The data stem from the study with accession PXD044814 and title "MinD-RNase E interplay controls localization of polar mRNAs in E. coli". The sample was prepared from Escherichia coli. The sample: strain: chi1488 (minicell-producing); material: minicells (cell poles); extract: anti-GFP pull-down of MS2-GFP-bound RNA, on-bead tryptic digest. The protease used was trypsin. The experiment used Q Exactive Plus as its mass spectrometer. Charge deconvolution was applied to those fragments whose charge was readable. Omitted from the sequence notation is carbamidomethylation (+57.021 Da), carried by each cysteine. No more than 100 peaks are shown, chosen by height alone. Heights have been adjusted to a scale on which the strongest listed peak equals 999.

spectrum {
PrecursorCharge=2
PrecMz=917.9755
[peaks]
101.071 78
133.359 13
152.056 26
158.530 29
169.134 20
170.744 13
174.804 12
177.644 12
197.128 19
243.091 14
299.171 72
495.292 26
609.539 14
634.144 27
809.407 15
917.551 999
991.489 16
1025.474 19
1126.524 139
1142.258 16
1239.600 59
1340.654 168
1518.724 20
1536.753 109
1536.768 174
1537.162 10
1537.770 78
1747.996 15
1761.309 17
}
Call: IGQPVTITTDIYGDDVK
P(correct): 0.90
Modified residues: none
Elemental formula: C81H131N19O29
Precursor error: +0.2 ppm
Protein: Multidrug export protein EmrA (emrA, P27303)
Location: 268-284
Taxon: Escherichia coli
Neutral mass: 1833.936 Da
Order not fixed by the main ion series: I1-Q3, P4-V5, T9-D10, I11-K17
Marked peaks: 101.071 imm Q, 169.134 int(PV-28), 197.128 int(PV), 299.171 b3, 495.292 b5, 809.407 y7, 1025.474 y9, 1126.524 y10, 1239.600 y11, 1340.654 y12, 1536.768 y14, 1537.770 y14 M+1